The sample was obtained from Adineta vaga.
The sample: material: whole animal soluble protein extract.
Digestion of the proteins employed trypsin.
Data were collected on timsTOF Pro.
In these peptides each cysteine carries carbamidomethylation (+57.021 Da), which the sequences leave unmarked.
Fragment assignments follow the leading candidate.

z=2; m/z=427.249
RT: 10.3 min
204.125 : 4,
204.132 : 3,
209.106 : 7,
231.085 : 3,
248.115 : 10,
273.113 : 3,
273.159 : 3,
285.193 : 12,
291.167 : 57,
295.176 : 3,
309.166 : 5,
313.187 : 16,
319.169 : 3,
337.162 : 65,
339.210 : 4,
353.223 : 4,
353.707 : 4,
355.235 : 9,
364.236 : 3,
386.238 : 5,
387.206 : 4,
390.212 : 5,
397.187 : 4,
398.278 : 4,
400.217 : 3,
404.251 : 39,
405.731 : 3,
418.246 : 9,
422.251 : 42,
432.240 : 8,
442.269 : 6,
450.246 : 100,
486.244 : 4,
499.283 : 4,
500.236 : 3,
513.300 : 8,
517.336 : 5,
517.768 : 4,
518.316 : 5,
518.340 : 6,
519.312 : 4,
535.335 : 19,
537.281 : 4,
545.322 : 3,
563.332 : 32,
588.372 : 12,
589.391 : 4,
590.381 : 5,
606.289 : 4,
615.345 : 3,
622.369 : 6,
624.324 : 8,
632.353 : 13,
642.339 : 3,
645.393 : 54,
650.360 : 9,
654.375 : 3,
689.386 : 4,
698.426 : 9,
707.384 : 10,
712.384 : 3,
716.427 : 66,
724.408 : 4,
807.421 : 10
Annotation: y2 +GK = 204.132, y3 +S = 291.167, y4 +I = 404.251, y5 +I = 517.336, y6 +A = 588.372, y7 +G = 645.393, y8 +A = 716.427, b2 +HA = 209.106, b4 +GA = 337.162, b5 +I = 450.246, b6 +I = 563.332, b7 +S = 650.360, b8 +G = 707.384, y3-H2O = 273.159, y4-H2O = 386.238, y8-H2O = 698.426, b3-H2O = 248.115, b5-H2O = 432.240, b6-H2O = 545.322, b7-H2O = 632.353, a4 = 309.166, a5 = 422.251, a6 = 535.335, a7 = 622.369, parent-H2O^2 = 418.246, internal-AGAI = 313.187, internal-GAII = 355.235
Rank 1: HAGAIISGK
P(correct): 99%
Matched intensity: 79%; Bond coverage: 8 of 8; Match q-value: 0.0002; Order not shown by the fragments: none